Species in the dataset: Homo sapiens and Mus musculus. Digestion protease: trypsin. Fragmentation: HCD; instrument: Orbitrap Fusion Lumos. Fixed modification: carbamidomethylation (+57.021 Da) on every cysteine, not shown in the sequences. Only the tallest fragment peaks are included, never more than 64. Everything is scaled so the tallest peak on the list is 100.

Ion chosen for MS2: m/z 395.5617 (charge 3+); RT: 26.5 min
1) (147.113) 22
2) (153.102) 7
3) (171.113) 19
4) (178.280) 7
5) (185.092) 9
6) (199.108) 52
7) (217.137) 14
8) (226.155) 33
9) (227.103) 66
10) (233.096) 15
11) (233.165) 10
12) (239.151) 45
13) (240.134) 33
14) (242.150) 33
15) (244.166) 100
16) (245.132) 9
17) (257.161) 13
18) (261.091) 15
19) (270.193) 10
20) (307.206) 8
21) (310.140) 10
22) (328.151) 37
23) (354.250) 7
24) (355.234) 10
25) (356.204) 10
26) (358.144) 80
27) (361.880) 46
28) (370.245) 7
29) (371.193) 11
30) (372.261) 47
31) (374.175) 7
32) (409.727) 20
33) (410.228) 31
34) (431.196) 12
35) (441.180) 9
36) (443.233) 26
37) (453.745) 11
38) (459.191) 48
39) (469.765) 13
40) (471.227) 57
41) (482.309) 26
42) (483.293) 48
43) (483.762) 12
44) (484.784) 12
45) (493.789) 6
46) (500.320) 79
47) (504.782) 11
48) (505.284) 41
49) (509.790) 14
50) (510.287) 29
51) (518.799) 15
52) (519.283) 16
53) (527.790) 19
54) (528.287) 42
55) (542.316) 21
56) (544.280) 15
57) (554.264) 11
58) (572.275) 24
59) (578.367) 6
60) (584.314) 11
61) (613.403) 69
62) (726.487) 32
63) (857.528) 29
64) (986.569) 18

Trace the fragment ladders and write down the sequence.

The precursor appears at m/z 395.5617 with charge 3+; its neutral mass is 1183.663 Da.

y-ion series, C-terminus onward, starting at 19.018 (water plus a proton):
y1 147.113: +128.095 = K
y2 244.166: +97.053 = P
y3 372.261: +128.095 = K
y4 500.320: +128.059 = Q
y5 613.403: +113.083 = L/I
y6 726.487: +113.084 = L/I
y7 857.528: +131.041 = M
y8 986.569: +129.041 = E
Delta (MH+ - last y): 198.10 = a gap consistent with P + T

The b series goes from the N-terminus, and its starting value is a proton (1.007):
b2 199.108: +198.101 = a gap consistent with P + T
b3 328.151: +129.043 = E
b4 459.191: +131.040 = M
b5 572.275: +113.084 = L/I

That gives (198.101 Da)EMLLQKPK; these steps do not settle the rest. Mass does not tell L from I, so L stands for either.

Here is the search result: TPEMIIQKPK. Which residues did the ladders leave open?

Gap 198.101 -> TP (198.100)
Its calculated mass is 1183.663 Da, and the precursor gives 1183.663.

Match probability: 0.99
What each peak is: 244.166 is y2; 358.144 is int PEM; 500.320 is y4; 613.403 is y5; 227.103 is int PE; 471.227 is int PEMI; 199.108 is b2; 459.191 is b4; 483.293 is y4-NH3; 372.261 is y3; 361.880 is y9 3+; 328.151 is b3; 226.155 is y2-H2O; 242.150 is y4-NH3 2+; 726.487 is y6; 857.528 is y7; 482.309 is y4-H2O; 572.275 is b5; 147.113 is y1; 542.316 is y9 2+; 171.113 is a2; 986.569 is y8; 233.096 is int EM-CO; 261.091 is int EM; 544.280 is a5; 217.137 is int MI-CO; 257.161 is int QK; 484.784 is y8-H2O 2+; 431.196 is a4; 554.264 is b5-H2O; 584.314 is int PEMII; 310.140 is b3-H2O; 355.234 is y3-NH3; 441.180 is b4-H2O; 245.132 is int MI; 307.206 is y5 2+; 354.250 is y3-H2O; 374.175 is int EMI; 370.245 is int IQK; 493.789 is y8 2+